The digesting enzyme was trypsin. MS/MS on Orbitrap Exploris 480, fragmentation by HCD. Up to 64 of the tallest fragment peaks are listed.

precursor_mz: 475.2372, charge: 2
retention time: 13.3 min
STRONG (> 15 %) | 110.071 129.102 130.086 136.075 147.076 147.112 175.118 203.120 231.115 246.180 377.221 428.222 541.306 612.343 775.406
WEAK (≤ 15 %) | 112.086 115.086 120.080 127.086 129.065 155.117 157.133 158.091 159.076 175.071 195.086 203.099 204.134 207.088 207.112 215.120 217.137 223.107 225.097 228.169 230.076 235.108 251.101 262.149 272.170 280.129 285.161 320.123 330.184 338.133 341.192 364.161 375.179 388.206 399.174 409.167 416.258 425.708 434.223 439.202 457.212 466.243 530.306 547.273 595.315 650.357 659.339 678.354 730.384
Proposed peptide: SSYAISHGK
Certainty: 99%
Mods: none; Intensity explained: 53%; Bonds covered: 7 of 8; Measured neutral mass: 948.460 Da; Order not shown by the fragments: none
What each peak is: 110.071 (Imm-H); 129.102 (y1-18); 130.086 (y1-17); 136.075 (Imm-Y); 147.076 (a2); 147.112 (y1); 175.071 (b2); 195.086 (internal HG); 204.134 (y2); 207.088 (internal SH-18); 207.112 (internal YA-28); 223.107 (internal SY-28); 225.097 (internal SH); 235.108 (internal YA); 251.101 (internal SY); 262.149 (y5-18^2); 320.123 (b3-18); 338.133 (b3); 341.192 (y3); 388.206 (y7^2); 409.167 (b4); 428.222 (y4); 541.306 (y5); 595.315 (y6-17); 612.343 (y6); 775.406 (y7)